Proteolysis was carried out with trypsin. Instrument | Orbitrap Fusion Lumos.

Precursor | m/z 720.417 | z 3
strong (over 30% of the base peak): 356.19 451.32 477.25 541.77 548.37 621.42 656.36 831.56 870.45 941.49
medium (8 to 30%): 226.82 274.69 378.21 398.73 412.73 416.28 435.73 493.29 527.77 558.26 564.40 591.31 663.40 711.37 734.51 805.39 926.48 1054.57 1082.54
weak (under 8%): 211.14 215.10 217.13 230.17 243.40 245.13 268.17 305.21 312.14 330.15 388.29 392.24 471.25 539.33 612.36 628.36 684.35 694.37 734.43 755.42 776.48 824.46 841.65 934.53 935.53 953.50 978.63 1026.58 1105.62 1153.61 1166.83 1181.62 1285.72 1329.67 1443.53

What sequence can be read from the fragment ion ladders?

The precursor at m/z 720.417 with charge 3+ has a neutral mass of 2158.229 Da.

y series read C-terminus first; origin at water plus a proton (19.018):
y1 451.32: +432.30 = K(+304.21)
y2 564.40: +113.08 = L/I
y3 621.42: +57.02 = G
y4 734.51: +113.09 = L/I
y5 831.56: +97.05 = P
y6 978.63: +147.07 = F
MH+ minus the last y ion: 1180.61 = residues not identified by this step

From the N-terminus, the b series, with one proton (1.007) as its origin:
b2 539.33: +538.32 = possibly A + Y, or F + S, or H + P, after taking off the terminal +304.21
b4 711.37: +172.04 = possibly D + G
b5 824.46: +113.09 = L/I
b6 953.50: +129.04 = E
b7 1082.54: +129.04 = E
b8 1181.62: +99.08 = V

So far the sequence reads (538.32 Da)(172.04 Da)LEEVFPLGLK[TMTpro], with masses in place of the unread parts. L stands for leucine or isoleucine, which have the same mass.

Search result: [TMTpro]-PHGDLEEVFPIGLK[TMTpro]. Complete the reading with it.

Gap 538.32 -> [TMTpro]-PH (538.319)
Gap 172.04 -> GD (172.048)
Whole peptide: calculated 2158.228 Da, measured 2158.229.

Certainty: near certain, 99%
Annotated peaks: {"451.32": "y1", "564.40": "y2", "621.42": "y3", "734.51": "y4", "831.56": "y5", "416.28": "y5 2+", "978.63": "y6", "539.33": "b2", "711.37": "b4", "356.19": "b4 2+", "824.46": "b5", "412.73": "b5 2+", "953.50": "b6", "477.25": "b6 2+", "1082.54": "b7", "541.77": "b7 2+", "1181.62": "b8", "591.31": "b8 2+", "1153.61": "a8", "211.14": "internal PI", "217.13": "internal FP-CO", "245.13": "internal FP", "268.17": "internal PIG", "471.25": "internal LEEV", "305.21": "cleaved tag"}